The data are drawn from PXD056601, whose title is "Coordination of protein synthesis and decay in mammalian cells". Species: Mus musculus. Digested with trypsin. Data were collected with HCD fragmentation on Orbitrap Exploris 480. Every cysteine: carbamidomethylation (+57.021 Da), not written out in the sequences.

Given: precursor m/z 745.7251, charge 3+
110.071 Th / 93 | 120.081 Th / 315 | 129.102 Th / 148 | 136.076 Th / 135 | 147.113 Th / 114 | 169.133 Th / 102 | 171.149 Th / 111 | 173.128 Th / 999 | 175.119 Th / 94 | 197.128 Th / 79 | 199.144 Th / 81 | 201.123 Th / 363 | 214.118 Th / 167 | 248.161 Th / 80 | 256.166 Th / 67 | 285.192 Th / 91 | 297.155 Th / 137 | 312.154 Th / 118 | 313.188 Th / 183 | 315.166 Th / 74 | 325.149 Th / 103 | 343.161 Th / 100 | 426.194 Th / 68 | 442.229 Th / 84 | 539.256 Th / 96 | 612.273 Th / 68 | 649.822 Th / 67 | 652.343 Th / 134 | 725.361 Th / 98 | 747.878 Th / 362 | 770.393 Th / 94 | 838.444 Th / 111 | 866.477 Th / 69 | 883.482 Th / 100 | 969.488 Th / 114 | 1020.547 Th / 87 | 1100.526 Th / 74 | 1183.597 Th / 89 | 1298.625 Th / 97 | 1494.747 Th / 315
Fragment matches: 110.071 = H immonium | 120.081 = F immonium | 129.102 = y1-H2O | 136.076 = Y immonium | 147.113 = y1 | 169.133 = internal VP-CO | 171.149 = internal VV-CO | 173.128 = a2 | 197.128 = internal VP | 199.144 = internal VV | 201.123 = b2 | 214.118 = internal GGV | 248.161 = y2 | 256.166 = internal GVV | 312.154 = b3-H2O | 313.188 = internal GGVV | 343.161 = internal EGGV | 426.194 = b5-H2O | 612.273 = internal PVDYH | 649.822 = y10(2+) | 725.361 = internal PVDYHL | 747.878 = y12(2+) | 770.393 = y6 | 883.482 = y7 | 1183.597 = y9 | 1298.625 = y10 | 1494.747 = y12
Top candidate: SLEGGVVVPVDYHLLMMFTK (confidence 0.90)
Elemental formula: C103H163N23O28S2
Calculated monoisotopic mass: 2234.1479 Da
Backbone bonds with an ion: 8 of 19
Protein match: Xyloside xylosyltransferase 1 (Xxylt1, Q3U4G3)
Protein positions: 87-106
Organism: Mus musculus